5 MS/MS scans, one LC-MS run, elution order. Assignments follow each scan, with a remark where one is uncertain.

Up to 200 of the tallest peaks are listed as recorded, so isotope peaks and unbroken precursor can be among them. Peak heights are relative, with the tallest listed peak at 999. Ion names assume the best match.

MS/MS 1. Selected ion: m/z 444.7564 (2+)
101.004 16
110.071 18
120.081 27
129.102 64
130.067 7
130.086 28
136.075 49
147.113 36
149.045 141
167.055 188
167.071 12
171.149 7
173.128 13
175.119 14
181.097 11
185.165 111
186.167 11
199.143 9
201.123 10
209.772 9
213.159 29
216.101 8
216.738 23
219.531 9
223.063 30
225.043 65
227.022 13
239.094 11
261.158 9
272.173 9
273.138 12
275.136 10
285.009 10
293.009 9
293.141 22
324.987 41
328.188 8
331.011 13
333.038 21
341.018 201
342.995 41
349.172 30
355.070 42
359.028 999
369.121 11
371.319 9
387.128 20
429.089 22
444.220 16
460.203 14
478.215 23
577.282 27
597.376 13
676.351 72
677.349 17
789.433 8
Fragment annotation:
147.113 → y1+ +K
349.172 → y3+ +SD
478.215 → y4+ +E
577.282 → y5+ +V
676.351 → y6+ +V
789.433 → y7+ +I
213.159 → b2+ +VI
129.102 → y1-H2O+
130.086 → y1-NH3+
460.203 → y4-H2O+
185.165 → a2+
186.167 → a2+ isotope
677.349 → y6+ isotope
ID: VIVVESDK
P(correct): 90%
Not ruled out: none found
Backbone bonds with an ion: 6 of 7 | Measured neutral mass: 887.498 Da

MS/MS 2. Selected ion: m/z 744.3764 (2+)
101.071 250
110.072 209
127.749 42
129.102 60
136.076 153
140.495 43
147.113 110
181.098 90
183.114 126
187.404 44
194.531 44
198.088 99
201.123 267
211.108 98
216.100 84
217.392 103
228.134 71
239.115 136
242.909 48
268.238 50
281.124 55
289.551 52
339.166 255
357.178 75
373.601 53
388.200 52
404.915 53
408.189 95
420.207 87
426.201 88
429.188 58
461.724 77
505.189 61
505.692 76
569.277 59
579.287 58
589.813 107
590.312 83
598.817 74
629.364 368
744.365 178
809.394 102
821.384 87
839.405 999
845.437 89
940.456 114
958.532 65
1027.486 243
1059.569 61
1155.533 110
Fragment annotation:
147.113 → y1+ +K
629.364 → y6+
845.437 → y8+ +TD
1059.569 → y10+ +TI
598.817 → y11++ +H
429.188 → b3+ +YQH
1027.486 → b9+
129.102 → y1-H2O+
589.813 → y11-H2O++
101.071 → Q immonium
110.072 → H immonium
136.076 → Y immonium
590.312 → y11-H2O++ isotope
ID: YQHTITDPANTVK
P(correct): 95%
Not ruled out: none found
Backbone bonds with an ion: 6 of 12 | Measured neutral mass: 1486.738 Da

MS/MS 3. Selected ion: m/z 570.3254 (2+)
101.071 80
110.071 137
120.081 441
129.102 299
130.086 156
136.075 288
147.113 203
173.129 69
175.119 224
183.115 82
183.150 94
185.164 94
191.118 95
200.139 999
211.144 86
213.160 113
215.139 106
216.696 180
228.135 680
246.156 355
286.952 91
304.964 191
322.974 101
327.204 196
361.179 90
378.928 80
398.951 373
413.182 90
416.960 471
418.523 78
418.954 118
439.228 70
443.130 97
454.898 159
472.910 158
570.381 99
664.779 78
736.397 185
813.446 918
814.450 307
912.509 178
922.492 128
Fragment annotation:
175.119 → y1+ +R
246.156 → y2+ +A
361.179 → y3+ +D
813.446 → y7+
912.509 → y8+ +V
228.135 → b2+ +NI
327.204 → b3+ +V
200.139 → a2+
183.150 → int(PI-CO)
185.164 → int(IV-CO)
211.144 → int(PI)
213.160 → int(IV)
814.450 → y7+ isotope
ID: NIVPIIEDAR
P(correct): 75%
Not ruled out: none of these 25%
Measured neutral mass: 1138.636 Da

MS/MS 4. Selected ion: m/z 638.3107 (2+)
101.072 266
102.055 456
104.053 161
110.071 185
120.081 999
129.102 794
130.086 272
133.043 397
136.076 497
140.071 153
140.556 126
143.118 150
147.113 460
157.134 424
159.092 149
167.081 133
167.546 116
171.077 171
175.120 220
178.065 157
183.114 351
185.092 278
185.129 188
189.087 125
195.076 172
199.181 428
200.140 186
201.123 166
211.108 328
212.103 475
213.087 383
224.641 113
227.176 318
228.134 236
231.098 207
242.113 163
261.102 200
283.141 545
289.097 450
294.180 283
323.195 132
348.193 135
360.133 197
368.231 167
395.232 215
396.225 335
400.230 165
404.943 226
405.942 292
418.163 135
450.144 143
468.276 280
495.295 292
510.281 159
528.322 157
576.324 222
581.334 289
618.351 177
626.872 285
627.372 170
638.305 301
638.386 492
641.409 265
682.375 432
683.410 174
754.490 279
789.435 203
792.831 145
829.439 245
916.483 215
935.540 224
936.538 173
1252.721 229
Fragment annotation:
147.113 → y1+ +K
294.180 → y2+ +F
581.334 → y5+ +SSL
682.375 → y6+ +T
829.439 → y7+ +F
916.483 → y8+ +S
231.098 → b2+ +ET
129.102 → y1-H2O+
130.086 → y1-NH3+
213.087 → b2-H2O+
102.055 → a1+
348.193 → int(SLF)
120.081 → F immonium
ID: ETESFTSSLFK
P(correct): 95%
Not ruled out: none found
Backbone bonds with an ion: 7 of 10 | Measured neutral mass: 1274.607 Da

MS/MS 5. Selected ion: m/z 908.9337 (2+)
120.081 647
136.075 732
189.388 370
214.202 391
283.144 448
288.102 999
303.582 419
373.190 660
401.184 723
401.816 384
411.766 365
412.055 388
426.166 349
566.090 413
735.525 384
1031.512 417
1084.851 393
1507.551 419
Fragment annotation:
1031.512 → y9+
288.102 → b2+ +(ac)-MN
401.184 → b3+ +I
373.190 → a3+
120.081 → F immonium
ID: (ac)-MNIFTHNNIGTVEER
P(correct): 25%
Not ruled out: none of these 75%
Measured neutral mass: 1815.853 Da

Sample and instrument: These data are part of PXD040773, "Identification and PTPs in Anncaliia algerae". Taxonomy: Anncaliia algerae. Digestion enzyme: trypsin. The instrument was Q Exactive HF, and the fragmentation method was HCD.